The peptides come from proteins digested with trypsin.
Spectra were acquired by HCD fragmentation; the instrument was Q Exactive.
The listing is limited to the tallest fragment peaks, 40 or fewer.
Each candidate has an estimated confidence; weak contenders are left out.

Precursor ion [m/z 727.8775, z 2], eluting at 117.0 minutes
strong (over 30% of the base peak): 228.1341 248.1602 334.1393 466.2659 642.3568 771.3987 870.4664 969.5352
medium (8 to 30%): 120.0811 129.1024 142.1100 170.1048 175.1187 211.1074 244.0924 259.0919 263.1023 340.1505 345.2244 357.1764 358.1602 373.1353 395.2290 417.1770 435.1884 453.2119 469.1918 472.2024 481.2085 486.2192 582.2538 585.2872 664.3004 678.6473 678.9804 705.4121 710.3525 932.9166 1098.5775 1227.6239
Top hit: no confident match